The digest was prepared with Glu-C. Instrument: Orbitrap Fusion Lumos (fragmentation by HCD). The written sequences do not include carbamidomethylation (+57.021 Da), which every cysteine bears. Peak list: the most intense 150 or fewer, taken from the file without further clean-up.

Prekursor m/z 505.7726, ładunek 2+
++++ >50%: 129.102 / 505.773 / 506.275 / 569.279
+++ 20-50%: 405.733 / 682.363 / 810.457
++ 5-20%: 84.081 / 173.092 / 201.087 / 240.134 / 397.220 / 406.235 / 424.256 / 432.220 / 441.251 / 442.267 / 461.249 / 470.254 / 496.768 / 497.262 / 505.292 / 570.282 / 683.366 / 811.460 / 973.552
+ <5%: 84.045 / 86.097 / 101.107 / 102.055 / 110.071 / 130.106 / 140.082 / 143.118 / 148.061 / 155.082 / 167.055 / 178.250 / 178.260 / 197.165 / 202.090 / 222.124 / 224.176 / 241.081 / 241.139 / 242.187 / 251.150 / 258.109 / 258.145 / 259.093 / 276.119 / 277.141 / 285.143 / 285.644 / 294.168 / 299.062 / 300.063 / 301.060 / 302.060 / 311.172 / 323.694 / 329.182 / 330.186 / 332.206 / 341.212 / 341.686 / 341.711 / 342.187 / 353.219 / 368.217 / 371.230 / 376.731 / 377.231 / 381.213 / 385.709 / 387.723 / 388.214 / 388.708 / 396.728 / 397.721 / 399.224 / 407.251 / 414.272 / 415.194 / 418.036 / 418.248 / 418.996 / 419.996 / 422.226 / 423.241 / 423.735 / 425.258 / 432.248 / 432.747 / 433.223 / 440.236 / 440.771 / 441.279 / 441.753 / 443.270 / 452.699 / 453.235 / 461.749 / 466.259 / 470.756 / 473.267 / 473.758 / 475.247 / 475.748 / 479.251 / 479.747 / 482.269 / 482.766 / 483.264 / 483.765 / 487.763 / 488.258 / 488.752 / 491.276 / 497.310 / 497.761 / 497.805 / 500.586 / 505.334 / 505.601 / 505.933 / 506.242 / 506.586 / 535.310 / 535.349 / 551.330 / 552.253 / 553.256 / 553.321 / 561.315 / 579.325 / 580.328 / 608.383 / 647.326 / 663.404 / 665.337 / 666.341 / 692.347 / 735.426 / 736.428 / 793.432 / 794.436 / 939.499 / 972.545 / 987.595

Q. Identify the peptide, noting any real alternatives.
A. AEKLHRQE (0.99)

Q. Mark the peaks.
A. 148.061 y1; 276.119 y2; 432.220 y3; 569.279 y4; 285.143 y4^2+; 682.363 y5; 341.686 y5^2+; 810.457 y6; 405.733 y6^2+; 939.499 y7; 470.254 y7^2+; 201.087 b2; 329.182 b3; 442.267 b4; 579.325 b5; 735.426 b6; 368.217 b6^2+; 432.248 b7^2+; 258.109 y2-18; 259.093 y2-17; 415.194 y3-17; 552.253 y4-17; 665.337 y5-17; 793.432 y6-17; 396.728 y6-18^2+; 397.220 y6-17^2+; 461.249 y7-18^2+; 311.172 b3-18; 424.256 b4-18; 561.315 b5-18; 423.241 b7-18^2+; 423.735 b7-17^2+; 173.092 a2; 414.272 a4; 551.330 a5; 496.768 parent-18^2+; 497.262 parent-17^2+; 505.773 parent^2+; 240.134 int. EK-18; 242.187 int. KL; 251.150 int. LH; 258.145 int. EK; 294.168 int. HR; 353.219 int. EKL-18; 371.230 int. EKL; 407.251 int. LHR; 422.226 int. HRQ; 535.310 int. LHRQ; 535.349 int. KLHR; 84.045 immonium E-18; 84.081 immonium K-17; 86.097 immonium L/I; 101.107 immonium K; 102.055 immonium E; 110.071 immonium H; 202.090 b2 13C; 241.139 int. EK-18 13C; 285.644 y4^2+ 13C; 330.186 b3 13C; 342.187 y5^2+ 13C; 397.721 y6-17^2+ 13C; 406.235 y6^2+ 13C; 425.258 b4-18 13C; 432.747 b7^2+ 13C; 433.223 y3 13C; 443.270 b4 13C; 461.749 y7-18^2+ 13C; 470.756 y7^2+ 13C; 497.761 parent-17^2+ 13C; 506.275 parent^2+ 13C; 553.256 y4-17 13C; 570.282 y4 13C; 580.328 b5 13C; 666.341 y5-17 13C; 683.366 y5 13C; 736.428 b6 13C; 794.436 y6-17 13C; 811.460 y6 13C

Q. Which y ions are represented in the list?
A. y1, y2, y3, y4, y5, y6 and y7.

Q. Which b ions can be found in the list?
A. b2, b3, b4, b5, b6 and b7.

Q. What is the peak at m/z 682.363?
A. m/z 682.363 is identified as y5, representing the last 5 residues (LHRQE), charge 1+.